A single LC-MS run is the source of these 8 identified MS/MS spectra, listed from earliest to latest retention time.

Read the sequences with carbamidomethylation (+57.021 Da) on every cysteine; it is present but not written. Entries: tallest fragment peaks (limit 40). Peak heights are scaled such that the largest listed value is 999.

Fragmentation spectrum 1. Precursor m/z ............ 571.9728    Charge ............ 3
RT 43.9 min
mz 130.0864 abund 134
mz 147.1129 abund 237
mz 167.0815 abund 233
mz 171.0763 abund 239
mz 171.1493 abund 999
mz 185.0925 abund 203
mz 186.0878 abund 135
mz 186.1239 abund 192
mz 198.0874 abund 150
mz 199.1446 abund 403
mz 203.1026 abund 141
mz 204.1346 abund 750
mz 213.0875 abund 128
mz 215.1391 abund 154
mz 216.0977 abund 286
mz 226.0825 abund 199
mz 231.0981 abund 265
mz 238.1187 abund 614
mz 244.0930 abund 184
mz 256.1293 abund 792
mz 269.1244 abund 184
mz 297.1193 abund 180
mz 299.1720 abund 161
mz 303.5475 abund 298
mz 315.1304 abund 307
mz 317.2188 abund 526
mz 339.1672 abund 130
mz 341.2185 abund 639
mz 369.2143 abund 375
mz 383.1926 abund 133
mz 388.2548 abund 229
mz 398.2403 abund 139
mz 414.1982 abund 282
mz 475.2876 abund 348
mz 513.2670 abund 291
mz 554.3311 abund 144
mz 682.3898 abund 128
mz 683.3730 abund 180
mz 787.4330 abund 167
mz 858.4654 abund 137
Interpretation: VVENALTEASQPSAIGK
Conf.: firm, 99%
Identified fragments: 147.1129 y1, 204.1346 y2, 317.2188 y3, 388.2548 y4, 475.2876 y5, 787.4330 y8, 858.4654 y9, 199.1446 b2, 513.2670 b5, 130.0864 y1-NH3, 186.1239 y2-H2O, 554.3311 y6-H2O, 682.3898 y7-H2O, 683.3730 y7-NH3, 171.1493 a2, 167.0815 internal-PS-H2O, 185.0925 internal-PS, 186.0878 internal-NA, 198.0874 internal-SQ-H2O, 203.1026 internal-TE-CO, 213.0875 internal-TE-H2O, 215.1391 internal-LT, 216.0977 internal-SQ, 226.0825 internal-EN-H2O, 231.0981 internal-TE, 238.1187 internal-PSA-H2O, 244.0930 internal-EN, 256.1293 internal-PSA, 297.1193 internal-ENA-H2O, 299.1720 internal-NAL, 315.1304 internal-ENA, 369.2143 internal-PSAI, 414.1982 internal-VENA

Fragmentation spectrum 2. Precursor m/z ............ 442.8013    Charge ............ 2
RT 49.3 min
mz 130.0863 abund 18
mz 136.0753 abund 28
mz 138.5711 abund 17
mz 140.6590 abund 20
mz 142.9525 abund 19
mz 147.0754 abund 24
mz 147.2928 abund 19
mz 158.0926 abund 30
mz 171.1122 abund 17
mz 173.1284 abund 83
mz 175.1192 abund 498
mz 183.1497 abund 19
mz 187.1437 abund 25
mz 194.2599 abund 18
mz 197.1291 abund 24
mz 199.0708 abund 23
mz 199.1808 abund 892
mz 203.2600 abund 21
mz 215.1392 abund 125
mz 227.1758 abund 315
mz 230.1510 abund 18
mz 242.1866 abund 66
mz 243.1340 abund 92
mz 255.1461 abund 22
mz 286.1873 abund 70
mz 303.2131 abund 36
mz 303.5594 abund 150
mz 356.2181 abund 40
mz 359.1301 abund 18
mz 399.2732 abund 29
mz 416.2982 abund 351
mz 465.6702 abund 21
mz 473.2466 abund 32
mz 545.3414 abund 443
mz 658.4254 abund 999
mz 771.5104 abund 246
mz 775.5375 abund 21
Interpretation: LIEILKR
Conf.: good, 95%
Identified fragments: 175.1192 y1, 303.2131 y2, 416.2982 y3, 658.4254 y5, 771.5104 y6, 227.1758 b2, 356.2181 b3, 158.0926 y1-NH3, 286.1873 y2-NH3, 399.2732 y3-NH3, 199.1808 a2, 215.1392 internal-IE-CO, 242.1866 internal-LK, 243.1340 internal-IE

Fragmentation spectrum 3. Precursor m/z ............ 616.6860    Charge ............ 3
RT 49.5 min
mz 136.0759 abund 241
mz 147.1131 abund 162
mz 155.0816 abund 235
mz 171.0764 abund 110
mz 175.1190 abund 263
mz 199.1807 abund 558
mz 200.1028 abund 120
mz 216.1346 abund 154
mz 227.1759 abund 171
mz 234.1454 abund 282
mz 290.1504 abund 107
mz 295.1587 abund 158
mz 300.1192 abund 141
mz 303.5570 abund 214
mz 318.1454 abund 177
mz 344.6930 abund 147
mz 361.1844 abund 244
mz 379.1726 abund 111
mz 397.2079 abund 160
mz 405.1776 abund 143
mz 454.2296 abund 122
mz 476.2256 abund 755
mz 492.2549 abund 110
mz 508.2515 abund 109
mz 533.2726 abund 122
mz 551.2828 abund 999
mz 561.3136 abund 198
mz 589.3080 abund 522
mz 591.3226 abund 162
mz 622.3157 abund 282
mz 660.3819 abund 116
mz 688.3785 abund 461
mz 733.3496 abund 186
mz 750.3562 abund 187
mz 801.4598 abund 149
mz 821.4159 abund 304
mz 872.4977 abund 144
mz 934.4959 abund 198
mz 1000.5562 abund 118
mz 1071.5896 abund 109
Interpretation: LLPPGSHIVIAQAPGYSK
Conf.: firm, 99%
Identified fragments: 147.1131 y1, 234.1454 y2, 397.2079 y3, 454.2296 y4, 551.2828 y5, 622.3157 y6, 821.4159 y8, 934.4959 y9, 227.1759 b2, 216.1346 y2-H2O, 533.2726 y5-H2O, 733.3496 y7-NH3, 199.1807 a2, 155.0816 internal-PG, 200.1028 internal-AQ, 318.1454 internal-PGY, 379.1726 internal-PGSH, 405.1776 internal-PGYS, 476.2256 internal-PPGSH, 492.2549 internal-PGSHI, 589.3080 internal-PPGSHI, 591.3226 internal-PGSHIV, 136.0759 immonium Y

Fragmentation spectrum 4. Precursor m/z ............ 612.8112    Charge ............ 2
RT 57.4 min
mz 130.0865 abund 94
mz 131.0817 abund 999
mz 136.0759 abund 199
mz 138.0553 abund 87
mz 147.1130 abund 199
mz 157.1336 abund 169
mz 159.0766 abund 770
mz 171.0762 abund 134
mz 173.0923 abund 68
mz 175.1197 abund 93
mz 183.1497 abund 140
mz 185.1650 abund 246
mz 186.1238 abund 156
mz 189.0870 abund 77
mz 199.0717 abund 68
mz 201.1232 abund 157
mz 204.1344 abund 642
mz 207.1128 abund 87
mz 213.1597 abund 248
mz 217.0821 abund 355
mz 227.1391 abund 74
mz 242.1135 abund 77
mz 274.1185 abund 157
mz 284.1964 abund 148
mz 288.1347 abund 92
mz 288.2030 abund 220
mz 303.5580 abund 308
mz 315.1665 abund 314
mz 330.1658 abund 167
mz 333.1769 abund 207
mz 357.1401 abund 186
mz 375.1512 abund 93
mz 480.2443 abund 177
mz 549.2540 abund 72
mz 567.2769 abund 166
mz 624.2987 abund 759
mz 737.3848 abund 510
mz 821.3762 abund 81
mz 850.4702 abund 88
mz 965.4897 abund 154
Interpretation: SATDLLGSFEGK
Conf.: firm, 99%
Identified fragments: 147.1130 y1, 204.1344 y2, 333.1769 y3, 480.2443 y4, 567.2769 y5, 624.2987 y6, 737.3848 y7, 850.4702 y8, 965.4897 y9, 159.0766 b2, 375.1512 b4, 130.0865 y1-NH3, 186.1238 y2-H2O, 315.1665 y3-H2O, 242.1135 b3-H2O, 357.1401 b4-H2O, 131.0817 a2, 173.0923 internal-AT, 189.0870 internal-TD-CO, 199.0717 internal-TD-H2O, 217.0821 internal-TD, 284.1964 internal-LLG, 330.1658 internal-TDL

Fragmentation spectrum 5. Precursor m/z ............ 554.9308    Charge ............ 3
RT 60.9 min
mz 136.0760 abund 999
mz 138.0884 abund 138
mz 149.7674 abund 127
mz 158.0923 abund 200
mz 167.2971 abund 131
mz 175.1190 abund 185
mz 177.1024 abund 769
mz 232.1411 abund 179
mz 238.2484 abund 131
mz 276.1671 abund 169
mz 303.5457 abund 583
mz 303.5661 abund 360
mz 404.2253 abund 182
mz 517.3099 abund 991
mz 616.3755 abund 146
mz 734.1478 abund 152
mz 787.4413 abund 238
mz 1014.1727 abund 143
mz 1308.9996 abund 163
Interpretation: FSESDYFGNVLQTR
Conf.: good, 90%
Identified fragments: 175.1190 y1, 276.1671 y2, 404.2253 y3, 517.3099 y4, 616.3755 y5, 787.4413 y7, 158.0923 y1-NH3, 136.0760 immonium Y

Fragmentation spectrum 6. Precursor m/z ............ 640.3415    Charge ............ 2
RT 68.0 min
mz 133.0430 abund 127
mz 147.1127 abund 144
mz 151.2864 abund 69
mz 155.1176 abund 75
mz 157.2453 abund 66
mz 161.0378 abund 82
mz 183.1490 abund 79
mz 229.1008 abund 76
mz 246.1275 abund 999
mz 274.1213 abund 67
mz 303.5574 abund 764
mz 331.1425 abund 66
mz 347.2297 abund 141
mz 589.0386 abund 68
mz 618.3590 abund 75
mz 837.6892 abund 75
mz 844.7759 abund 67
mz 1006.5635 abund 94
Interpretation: CLGFNLDLSLK
Conf.: good, 90%
Identified fragments: 147.1127 y1, 347.2297 y3, 1006.5635 y9, 274.1213 b2, 331.1425 b3, 133.0430 a1, 246.1275 a2

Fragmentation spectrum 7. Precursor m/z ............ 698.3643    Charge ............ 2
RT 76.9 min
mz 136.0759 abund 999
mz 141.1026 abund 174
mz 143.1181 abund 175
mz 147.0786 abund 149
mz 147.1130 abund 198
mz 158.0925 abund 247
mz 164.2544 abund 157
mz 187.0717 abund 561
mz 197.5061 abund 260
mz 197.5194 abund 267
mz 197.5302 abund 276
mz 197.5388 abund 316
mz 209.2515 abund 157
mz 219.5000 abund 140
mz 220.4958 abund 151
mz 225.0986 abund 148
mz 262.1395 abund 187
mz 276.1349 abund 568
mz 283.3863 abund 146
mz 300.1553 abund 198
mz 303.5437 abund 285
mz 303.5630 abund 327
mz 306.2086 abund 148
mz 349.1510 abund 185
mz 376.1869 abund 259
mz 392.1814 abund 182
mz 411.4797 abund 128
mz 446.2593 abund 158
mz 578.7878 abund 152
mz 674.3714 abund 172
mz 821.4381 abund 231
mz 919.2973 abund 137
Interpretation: GEFQLFLDALDK
Conf.: firm, 99%
Identified fragments: 147.1130 y1, 262.1395 y2, 446.2593 y4, 674.3714 y6, 821.4381 y7, 187.0717 b2

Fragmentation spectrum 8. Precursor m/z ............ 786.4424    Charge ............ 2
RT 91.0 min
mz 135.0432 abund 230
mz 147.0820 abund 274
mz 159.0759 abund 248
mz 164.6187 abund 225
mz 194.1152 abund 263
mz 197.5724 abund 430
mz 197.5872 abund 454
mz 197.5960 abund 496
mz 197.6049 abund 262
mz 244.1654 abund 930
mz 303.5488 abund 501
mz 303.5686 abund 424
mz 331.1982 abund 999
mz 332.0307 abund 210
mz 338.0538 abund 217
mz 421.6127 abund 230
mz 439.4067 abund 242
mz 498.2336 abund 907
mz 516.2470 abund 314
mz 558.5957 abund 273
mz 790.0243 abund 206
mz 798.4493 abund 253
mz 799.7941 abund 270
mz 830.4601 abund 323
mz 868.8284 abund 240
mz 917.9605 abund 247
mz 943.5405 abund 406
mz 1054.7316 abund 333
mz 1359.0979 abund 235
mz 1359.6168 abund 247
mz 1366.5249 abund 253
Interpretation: (pyro)-QFVTGIIDSLAISPK
Conf.: good, 90%
Identified fragments: 244.1654 y2, 331.1982 y3, 830.4601 y8, 943.5405 y9, 516.2470 b5, 498.2336 b5-H2O

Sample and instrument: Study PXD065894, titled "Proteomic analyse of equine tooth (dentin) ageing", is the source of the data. Sample source (organism): Equus caballus. Dentin powder decalcified with EDTA, then guanidine hydrochloride extraction, dialysis, trypsin digestion, C18 ZipTip desalting; nano-LC C18 90 min gradient, Q Exactive HF DDA top16 HCD, label-free quantification. Sample conditions: material: dentin. Proteolysis: trypsin. Spectra from Q Exactive HF.